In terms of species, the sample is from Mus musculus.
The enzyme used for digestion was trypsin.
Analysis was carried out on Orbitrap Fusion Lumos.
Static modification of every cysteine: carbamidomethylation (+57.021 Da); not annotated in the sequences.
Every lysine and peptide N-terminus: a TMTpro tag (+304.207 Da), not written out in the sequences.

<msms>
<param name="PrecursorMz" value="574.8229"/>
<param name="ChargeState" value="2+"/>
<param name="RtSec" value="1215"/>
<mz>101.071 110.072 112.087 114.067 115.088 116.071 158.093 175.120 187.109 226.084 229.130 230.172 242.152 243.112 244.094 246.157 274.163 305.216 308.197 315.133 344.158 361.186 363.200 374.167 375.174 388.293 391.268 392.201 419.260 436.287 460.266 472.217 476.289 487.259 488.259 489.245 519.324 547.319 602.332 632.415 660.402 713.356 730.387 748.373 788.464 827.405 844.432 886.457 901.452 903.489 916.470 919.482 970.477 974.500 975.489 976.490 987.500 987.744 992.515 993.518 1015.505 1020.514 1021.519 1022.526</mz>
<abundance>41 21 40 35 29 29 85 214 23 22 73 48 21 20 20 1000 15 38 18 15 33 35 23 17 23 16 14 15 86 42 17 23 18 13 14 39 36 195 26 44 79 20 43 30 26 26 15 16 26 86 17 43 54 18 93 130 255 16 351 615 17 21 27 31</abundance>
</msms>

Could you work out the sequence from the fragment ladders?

At charge 2+, a precursor m/z of 574.8229 gives a neutral mass of 1147.631 Da.

y ions read from the C-terminal end; the starting point is water plus a proton (19.018):
y1 175.120: +156.102 = R
y2 246.157: +71.037 = A
y3 361.186: +115.029 = D
y4 489.245: +128.059 = Q
y5 602.332: +113.087 = L/I
y6 730.387: +128.055 = Q
Delta mass, final y ion to intact peptide (MH+): 418.25 = N with the terminal +304.21

Here is the b series, read from the N-terminus and starting from a proton (1.007):
b1 419.260: +418.253 = N with the terminal +304.21
b2 547.319: +128.059 = Q
b3 660.402: +113.083 = L/I
b4 788.464: +128.062 = Q
b5 903.489: +115.025 = D
Subtract the last b ion from the whole peptide (MH+, less water): 227.14 = possibly A + R, or L/I + N, or Q + V

Peptide match NQIQDAR; calc. mass 1147.627 Da. The mass differences alone cannot distinguish L from I.

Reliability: 99%
Assignments: [(101.071, "Q immonium"), (112.087, "R-NH3 immonium"), (158.093, "y(1)-NH3+"), (175.120, "y(1)+"), (229.130, "y(2)-NH3+"), (242.152, "QI internal"), (244.094, "QD internal"), (246.157, "y(2)+"), (305.216, "intact tag"), (315.133, "QDA internal"), (344.158, "y(3)-NH3+"), (361.186, "y(3)+"), (391.268, "a(1)+"), (419.260, "b(1)+"), (472.217, "y(4)-NH3+"), (489.245, "y(4)+"), (519.324, "a(2)+"), (547.319, "b(2)+"), (602.332, "y(5)+"), (632.415, "a(3)+"), (660.402, "b(3)+"), (713.356, "y(6)-NH3+"), (730.387, "y(6)+"), (788.464, "b(4)+"), (886.457, "b(5)-NH3+"), (903.489, "b(5)+")]